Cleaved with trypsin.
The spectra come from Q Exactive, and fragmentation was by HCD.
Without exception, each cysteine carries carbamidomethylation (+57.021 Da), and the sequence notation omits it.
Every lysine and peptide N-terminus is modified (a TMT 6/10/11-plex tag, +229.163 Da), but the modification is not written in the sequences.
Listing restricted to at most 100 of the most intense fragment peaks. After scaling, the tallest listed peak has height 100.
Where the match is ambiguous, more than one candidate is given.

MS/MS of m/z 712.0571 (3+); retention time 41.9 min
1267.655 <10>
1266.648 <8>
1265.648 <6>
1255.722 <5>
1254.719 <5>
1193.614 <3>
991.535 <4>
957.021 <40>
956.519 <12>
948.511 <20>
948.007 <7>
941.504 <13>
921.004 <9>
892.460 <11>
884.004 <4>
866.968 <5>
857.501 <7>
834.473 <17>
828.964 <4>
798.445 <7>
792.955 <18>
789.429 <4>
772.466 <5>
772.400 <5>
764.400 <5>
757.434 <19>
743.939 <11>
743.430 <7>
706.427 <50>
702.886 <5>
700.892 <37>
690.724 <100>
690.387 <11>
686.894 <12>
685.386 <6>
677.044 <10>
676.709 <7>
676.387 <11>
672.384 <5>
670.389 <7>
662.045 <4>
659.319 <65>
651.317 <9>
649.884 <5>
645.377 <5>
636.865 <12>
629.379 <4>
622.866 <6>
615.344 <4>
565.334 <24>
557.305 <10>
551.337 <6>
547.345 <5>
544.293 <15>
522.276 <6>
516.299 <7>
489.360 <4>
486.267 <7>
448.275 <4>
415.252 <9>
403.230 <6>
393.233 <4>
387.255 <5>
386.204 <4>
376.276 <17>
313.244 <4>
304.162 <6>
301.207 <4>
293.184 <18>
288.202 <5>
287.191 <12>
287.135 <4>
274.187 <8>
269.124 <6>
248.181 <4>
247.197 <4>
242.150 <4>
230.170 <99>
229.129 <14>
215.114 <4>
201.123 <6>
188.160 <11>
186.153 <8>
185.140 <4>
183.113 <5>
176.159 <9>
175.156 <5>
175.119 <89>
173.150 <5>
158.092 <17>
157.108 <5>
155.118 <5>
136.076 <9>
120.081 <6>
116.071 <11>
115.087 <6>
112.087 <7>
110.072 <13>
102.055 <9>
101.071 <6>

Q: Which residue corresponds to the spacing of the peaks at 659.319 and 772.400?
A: A residue mass of 113.084, that of leucine or isoleucine (L/I), matches the observed gap of 113.081.

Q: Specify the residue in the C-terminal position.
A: R, arginine.

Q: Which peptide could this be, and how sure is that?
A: GQEDLKE[Methyl]QLAM[Oxidation]VER - strong, 90%

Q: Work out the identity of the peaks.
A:
690.724	precursor-CH4SO(3+)
230.170	intact tag
175.119	y1
659.319	b4
700.892	b8(2+)
565.334	b6(2+)
757.434	b9(2+)
792.955	b10(2+)
158.092	y1-NH3
544.293	b3
941.504	y8-CH4SO
287.191	b1
636.865	b7(2+)
557.305	y5-CH4SO
102.055	imm E
415.252	b2
112.087	imm R-NH3
486.267	y4-CH4SO
798.445	y7-CH4SO
670.389	y6-CH4SO
516.299	a3
304.162	y2
403.230	y3
101.071	imm Q
1255.722	b7-H2O M+1
157.108	y1-H2O
1254.719	b7-H2O
387.255	a2
772.400	b5
287.135	y2-NH3
386.204	y3-NH3
629.379	KE[Methyl]Q internal

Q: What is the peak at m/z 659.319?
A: m/z 659.319 corresponds to b4, i.e. the first 4 residues (GQED), charge 1+.

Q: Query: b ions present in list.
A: b1, b2, b3, b4, b5, b6, b7, b8, b9 and b10.

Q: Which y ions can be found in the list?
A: y1, y2 and y3.